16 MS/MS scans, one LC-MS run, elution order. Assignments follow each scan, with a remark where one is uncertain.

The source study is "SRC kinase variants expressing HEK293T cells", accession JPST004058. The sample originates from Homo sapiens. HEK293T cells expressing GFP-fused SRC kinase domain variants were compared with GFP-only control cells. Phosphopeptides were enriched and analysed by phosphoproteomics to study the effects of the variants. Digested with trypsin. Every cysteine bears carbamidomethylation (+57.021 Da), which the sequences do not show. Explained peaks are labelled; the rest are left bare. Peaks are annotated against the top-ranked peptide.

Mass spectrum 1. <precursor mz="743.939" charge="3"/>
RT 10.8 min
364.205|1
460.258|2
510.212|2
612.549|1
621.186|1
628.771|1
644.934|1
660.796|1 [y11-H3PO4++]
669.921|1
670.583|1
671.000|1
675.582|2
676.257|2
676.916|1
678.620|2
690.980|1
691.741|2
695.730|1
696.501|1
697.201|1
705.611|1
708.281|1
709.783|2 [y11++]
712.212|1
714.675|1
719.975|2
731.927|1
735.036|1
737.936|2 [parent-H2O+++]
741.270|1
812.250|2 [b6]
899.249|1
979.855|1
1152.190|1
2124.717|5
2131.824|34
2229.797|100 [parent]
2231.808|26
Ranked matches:
1. RES(ph)EDDPES(ph)EPDDHEKR [60%]
2. something unlisted [40%]
Neutral mass: 2228.795 Da

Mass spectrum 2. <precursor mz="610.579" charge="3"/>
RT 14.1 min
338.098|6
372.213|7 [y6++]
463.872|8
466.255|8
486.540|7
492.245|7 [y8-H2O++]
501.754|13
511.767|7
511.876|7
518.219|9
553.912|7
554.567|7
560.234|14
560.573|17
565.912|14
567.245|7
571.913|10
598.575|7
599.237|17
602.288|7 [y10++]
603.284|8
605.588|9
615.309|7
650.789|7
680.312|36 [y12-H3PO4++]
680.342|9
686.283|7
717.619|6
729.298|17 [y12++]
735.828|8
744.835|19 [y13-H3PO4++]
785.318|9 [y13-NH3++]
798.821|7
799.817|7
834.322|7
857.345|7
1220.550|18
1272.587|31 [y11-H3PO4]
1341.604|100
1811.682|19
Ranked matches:
1. ENESS(ph)DSEEEVSRPR [60%]
2. ENES(ph)SDSEEEVSRPR [20%]
3. something unlisted [20%]
Localization is not certain.
Neutral mass: 1828.715 Da

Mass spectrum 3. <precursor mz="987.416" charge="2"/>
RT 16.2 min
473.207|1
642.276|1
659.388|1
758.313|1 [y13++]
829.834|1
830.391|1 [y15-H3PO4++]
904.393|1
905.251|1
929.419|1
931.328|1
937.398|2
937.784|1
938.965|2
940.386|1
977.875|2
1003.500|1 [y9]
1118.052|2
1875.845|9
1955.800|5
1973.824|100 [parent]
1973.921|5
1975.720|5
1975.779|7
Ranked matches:
1. SEEIS(ph)ESESEETNAPKK [30%]
2. SEEISES(ph)ESEETNAPKK [25%]
3. something unlisted [45%]
Localization is not certain.
Neutral mass: 1972.817 Da

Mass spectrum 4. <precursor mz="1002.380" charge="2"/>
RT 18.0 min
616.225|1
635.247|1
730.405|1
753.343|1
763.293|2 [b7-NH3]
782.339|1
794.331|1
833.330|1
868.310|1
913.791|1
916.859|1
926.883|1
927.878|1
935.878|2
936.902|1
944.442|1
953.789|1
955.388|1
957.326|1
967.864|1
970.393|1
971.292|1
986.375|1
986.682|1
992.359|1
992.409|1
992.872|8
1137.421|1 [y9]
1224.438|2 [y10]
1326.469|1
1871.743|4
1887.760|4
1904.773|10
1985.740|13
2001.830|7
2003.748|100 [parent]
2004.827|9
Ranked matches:
1. QQGSDYTSTSEEEYGS(ph)R [25%]
2. QQGSDYTSTS(ph)EEEYGSR [15%]
3. QQGSDYTSTSEEEY(ph)GSR [10%]
4. QQGSDYTST(ph)SEEEYGSR [10%]
5. something unlisted [40%]
Localization is not certain.
Neutral mass: 2002.745 Da

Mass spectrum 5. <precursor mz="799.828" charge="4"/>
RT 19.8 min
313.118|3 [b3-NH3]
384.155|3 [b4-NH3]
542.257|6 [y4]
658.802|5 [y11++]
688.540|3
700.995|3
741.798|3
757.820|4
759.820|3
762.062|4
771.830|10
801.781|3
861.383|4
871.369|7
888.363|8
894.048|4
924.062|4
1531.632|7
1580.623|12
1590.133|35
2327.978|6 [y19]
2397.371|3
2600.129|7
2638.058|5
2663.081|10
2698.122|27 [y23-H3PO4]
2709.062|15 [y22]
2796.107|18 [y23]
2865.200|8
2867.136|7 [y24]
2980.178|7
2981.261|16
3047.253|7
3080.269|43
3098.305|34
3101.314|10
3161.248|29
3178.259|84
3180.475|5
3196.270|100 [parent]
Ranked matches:
1. QSNASS(ph)DVEVEEKETS(ph)VSKEDTDHEEK [25%]
2. QSNAS(ph)SDVEVEEKETS(ph)VSKEDTDHEEK [20%]
3. QSNASS(ph)DVEVEEKET(ph)SVSKEDTDHEEK [10%]
4. QSNAS(ph)SDVEVEEKET(ph)SVSKEDTDHEEK [10%]
5. something unlisted [35%]
Localization is not certain.
Neutral mass: 3195.283 Da

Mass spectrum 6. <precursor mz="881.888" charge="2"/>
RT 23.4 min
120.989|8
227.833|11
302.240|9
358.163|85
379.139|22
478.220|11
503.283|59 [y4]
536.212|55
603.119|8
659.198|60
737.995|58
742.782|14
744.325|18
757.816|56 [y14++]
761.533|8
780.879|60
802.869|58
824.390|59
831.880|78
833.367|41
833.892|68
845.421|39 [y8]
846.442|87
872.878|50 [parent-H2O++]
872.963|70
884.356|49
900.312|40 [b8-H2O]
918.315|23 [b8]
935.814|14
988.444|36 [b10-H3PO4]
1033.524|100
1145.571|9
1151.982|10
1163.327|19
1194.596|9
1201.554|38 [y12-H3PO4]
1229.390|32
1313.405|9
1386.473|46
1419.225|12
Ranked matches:
1. FTSQDAS(ph)TPASSELNK [55%]
2. FTSQDAST(ph)PASSELNK [35%]
Localization is not certain.
Protein match: Claspin (CLSPN, Q9HAW4) | Neutral mass: 1761.761 Da

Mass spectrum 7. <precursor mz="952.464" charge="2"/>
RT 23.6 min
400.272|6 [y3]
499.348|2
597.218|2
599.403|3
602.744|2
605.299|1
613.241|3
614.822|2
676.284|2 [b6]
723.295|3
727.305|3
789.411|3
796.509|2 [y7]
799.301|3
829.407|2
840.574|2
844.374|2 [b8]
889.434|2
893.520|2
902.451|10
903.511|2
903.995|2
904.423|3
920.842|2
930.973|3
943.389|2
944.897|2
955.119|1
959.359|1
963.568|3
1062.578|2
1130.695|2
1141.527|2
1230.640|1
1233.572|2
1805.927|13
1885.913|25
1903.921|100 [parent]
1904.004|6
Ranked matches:
1. ETNTETPAPS(ph)PTVVRPK [90%]
Modifications: phosphorylation on S10 | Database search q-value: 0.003 | Protein match: Protein KIBRA (WWC1, Q8IX03) | Neutral mass: 1902.913 Da

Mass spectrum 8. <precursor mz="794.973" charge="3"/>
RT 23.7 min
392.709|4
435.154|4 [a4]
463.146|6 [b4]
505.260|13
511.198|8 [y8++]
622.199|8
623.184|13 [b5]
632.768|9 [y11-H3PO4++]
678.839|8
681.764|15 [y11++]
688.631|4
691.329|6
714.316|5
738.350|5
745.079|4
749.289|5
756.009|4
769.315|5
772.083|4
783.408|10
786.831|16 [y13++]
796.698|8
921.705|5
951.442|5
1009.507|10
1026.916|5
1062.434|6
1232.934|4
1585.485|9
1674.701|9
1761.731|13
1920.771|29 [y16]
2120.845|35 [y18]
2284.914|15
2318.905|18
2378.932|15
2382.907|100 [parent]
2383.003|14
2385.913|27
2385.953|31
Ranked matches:
1. DM(ox)AECSTPLPEDCSPTHS(ph)PR [55%]
2. DM(ox)AECSTPLPEDCS(ph)PTHSPR [25%]
3. DM(ox)AECSTPLPEDCSPT(ph)HSPR [10%]
Localization is not certain.
Protein match: A-kinase anchor protein 13 (AKAP13, Q12802) | Neutral mass: 2381.897 Da

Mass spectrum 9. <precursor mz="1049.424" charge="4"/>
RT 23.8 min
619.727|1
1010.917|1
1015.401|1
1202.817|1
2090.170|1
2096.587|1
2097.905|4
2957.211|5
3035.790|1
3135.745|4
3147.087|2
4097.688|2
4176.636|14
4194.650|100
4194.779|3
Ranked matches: unknown
Neutral mass: 4193.667 Da

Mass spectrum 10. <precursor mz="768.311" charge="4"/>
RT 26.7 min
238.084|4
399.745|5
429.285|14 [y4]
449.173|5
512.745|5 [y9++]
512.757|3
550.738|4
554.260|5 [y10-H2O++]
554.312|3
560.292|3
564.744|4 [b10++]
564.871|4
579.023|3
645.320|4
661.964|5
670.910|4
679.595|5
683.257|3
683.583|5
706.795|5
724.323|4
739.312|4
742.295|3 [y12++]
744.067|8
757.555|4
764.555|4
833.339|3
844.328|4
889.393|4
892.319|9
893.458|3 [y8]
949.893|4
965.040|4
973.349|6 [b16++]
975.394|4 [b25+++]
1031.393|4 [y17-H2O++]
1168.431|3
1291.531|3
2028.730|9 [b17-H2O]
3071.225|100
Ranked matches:
1. GRLDSSEMDHSENEDY(ph)TMSS(ph)PLPGKK [35%]
2. GRLDSSEMDHS(ph)ENEDYTMSS(ph)PLPGKK [15%]
3. GRLDSSEMDHSENEDYT(ph)MSS(ph)PLPGKK [15%]
4. GRLDSSEMDHSENEDY(ph)TMS(ph)SPLPGKK [10%]
5. something unlisted [25%]
Localization is not certain.
Neutral mass: 3069.215 Da

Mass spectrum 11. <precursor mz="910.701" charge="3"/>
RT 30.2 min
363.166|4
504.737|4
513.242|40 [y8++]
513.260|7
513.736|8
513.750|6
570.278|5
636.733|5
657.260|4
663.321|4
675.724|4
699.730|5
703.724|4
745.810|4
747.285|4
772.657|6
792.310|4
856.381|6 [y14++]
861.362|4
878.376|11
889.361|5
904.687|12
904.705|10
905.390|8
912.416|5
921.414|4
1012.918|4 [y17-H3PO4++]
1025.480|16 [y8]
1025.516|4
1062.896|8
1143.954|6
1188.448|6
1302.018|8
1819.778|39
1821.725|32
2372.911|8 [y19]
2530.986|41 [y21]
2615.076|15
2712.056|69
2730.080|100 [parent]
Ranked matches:
1. QASASYDS(ph)EEEEEGLPMSYDEKR [50%]
2. QASAS(ph)YDSEEEEEGLPMSYDEKR [20%]
3. QAS(ph)ASYDSEEEEEGLPMSYDEKR [10%]
4. QASASY(ph)DSEEEEEGLPMSYDEKR [10%]
Localization is not certain.
Protein match: Bromodomain-containing protein 3 (BRD3, Q15059) | Neutral mass: 2729.081 Da

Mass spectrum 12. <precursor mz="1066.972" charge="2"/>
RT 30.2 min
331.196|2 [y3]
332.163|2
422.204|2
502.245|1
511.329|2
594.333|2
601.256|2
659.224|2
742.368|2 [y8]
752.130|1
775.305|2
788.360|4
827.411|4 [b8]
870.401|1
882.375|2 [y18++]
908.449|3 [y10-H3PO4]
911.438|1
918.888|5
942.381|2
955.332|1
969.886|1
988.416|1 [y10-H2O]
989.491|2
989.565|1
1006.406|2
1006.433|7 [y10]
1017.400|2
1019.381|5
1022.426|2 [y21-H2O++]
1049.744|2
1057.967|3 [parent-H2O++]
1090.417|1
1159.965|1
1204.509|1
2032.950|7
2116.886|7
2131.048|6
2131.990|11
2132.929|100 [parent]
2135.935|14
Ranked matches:
1. ANLACSPLGGGEPS(ph)PGAGEPSK [60%]
2. something unlisted [40%]
Neutral mass: 2131.929 Da

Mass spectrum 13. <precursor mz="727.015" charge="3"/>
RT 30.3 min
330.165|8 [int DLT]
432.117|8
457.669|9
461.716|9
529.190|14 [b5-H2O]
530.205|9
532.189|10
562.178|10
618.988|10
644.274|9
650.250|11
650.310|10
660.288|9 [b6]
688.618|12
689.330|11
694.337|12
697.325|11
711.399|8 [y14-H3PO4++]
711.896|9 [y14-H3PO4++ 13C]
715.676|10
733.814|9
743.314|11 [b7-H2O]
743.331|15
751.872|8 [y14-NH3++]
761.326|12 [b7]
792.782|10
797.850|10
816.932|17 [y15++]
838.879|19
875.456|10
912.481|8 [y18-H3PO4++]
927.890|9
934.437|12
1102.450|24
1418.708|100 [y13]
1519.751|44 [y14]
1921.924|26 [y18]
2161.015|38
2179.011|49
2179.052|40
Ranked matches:
1. EQSSDLTPSGDVS(ph)PVKPLSR [50%]
2. EQSSDLTPSGDVSPVKPLS(ph)R [5%]
3. something unlisted [45%]
Localization is not certain.
Neutral mass: 2178.023 Da

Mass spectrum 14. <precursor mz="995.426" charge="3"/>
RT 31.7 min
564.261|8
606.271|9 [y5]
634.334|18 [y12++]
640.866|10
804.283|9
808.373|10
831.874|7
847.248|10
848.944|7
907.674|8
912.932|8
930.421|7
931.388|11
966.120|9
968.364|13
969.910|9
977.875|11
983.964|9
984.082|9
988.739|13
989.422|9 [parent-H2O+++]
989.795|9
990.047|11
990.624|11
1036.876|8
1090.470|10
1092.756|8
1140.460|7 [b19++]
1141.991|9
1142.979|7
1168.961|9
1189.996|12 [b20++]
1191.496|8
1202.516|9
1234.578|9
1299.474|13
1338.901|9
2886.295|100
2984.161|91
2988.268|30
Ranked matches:
1. WEETRT(ph)PESQPDT(ph)PPGTPLVSQDEK [15%]
2. WEETRTPES(ph)QPDT(ph)PPGTPLVSQDEK [10%]
3. WEETRT(ph)PES(ph)QPDTPPGTPLVSQDEK [10%]
4. WEETRTPESQPDT(ph)PPGT(ph)PLVSQDEK [5%]
5. something unlisted [60%]
Localization is not certain.
Neutral mass: 2983.256 Da

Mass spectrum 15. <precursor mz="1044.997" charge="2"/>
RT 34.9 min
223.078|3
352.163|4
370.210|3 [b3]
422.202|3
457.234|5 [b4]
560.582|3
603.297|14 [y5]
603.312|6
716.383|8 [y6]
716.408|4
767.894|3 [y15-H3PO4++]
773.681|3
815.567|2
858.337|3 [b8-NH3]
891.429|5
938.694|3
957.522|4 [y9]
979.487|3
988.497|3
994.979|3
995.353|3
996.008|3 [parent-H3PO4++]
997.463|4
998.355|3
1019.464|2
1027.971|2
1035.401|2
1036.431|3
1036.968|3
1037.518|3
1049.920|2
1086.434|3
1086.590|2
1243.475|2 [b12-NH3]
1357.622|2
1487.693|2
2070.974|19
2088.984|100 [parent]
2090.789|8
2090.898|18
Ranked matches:
1. QQLSPS(ph)PGQEAGILPETEK [90%]
Modifications: phosphorylation on S6 | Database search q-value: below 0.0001 | Protein match: Cytoplasmic polyadenylation element-binding protein 4 (CPEB4, Q17RY0) | Neutral mass: 2087.979 Da

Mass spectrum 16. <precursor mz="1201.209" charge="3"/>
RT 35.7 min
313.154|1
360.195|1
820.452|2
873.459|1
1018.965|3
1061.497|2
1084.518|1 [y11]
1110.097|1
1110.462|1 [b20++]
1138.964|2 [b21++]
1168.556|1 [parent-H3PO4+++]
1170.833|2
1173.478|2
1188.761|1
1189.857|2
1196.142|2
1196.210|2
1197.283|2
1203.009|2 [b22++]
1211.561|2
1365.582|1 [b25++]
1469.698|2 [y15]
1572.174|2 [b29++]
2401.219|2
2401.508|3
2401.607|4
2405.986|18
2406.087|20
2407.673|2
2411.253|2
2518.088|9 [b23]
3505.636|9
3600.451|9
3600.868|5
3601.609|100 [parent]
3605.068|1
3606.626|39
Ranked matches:
1. Y(ph)TLENKEEGSLSDTEADAVSGQLPDPTTNPSAGK [25%]
2. YTLENKEEGSLS(ph)DTEADAVSGQLPDPTTNPSAGK [10%]
3. YTLENKEEGS(ph)LSDTEADAVSGQLPDPTTNPSAGK [10%]
4. YT(ph)LENKEEGSLSDTEADAVSGQLPDPTTNPSAGK [10%]
5. something unlisted [45%]
Localization is not certain.
Neutral mass: 3600.605 Da